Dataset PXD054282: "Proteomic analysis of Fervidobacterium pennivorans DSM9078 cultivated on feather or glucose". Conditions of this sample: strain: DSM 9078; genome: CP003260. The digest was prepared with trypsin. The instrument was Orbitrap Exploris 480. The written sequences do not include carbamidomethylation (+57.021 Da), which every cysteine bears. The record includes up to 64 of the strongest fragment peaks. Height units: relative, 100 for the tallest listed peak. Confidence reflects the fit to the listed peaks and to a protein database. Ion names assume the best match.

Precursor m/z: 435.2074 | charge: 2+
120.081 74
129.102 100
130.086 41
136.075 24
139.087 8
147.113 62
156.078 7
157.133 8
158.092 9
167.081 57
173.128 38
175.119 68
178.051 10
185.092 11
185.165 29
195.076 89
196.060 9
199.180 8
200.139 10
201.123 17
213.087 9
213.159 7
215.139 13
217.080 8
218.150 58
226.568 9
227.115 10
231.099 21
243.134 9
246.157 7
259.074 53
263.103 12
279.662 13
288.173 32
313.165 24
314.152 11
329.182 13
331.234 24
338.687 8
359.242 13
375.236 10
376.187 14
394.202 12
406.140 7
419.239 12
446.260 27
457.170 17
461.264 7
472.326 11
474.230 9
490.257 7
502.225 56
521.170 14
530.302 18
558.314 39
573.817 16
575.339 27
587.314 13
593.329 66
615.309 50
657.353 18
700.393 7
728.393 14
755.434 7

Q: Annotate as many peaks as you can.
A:
* 120.08 = immonium F
* 129.10 = y1-H2O
* 130.09 = y1-NH3
* 147.11 = y1
* 200.14 = y2-H2O
* 201.12 = y2-NH3
* 213.09 = b2-CH4SO
* 218.15 = y2
* 259.07 = b2-H2O
* 331.23 = y3
* 376.19 = int(FDI)
* 406.14 = b3-H2O
* 446.26 = y4
* 521.17 = b4-H2O
* 593.33 = y5

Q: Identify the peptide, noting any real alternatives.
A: EM(+15.99)FDIAK
Reliability: high, 99%
Also possible: nothing close

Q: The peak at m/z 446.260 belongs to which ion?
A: The ion observed at m/z 446.260 is y4. It represents the last 4 residues (DIAK), charge 1+.

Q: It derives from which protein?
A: Transcriptional regulator with HTH domain and aminotransferase domain (Ferpe_0343, H9UAE1), residues 350 to 356.